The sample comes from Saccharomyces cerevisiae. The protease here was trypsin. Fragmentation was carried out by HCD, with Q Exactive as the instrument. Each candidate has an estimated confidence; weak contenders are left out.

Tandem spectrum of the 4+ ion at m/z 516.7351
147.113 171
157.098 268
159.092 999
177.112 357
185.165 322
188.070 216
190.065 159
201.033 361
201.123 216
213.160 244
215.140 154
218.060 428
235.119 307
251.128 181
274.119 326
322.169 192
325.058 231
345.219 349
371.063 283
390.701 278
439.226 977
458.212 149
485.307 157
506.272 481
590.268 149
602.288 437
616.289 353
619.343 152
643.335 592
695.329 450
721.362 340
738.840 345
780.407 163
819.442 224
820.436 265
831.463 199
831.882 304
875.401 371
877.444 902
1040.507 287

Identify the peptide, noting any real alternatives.
GC[+57.0215]PSWSWYYPHHYAPR (90%)

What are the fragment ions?
159.092 is immonium W, 190.065 is a2, 218.060 is b2, 235.119 is int. PH, 274.119 is int. SW, 322.169 is y5^2, 390.701 is y6^2, 439.226 is y7^2, 506.272 is y4, 602.288 is y9^2, 616.289 is y14^3, 643.335 is y5, 695.329 is y10^2, 738.840 is y11^2, 831.882 is y12^2, 875.401 is y13^2, 877.444 is y7, 1040.507 is y8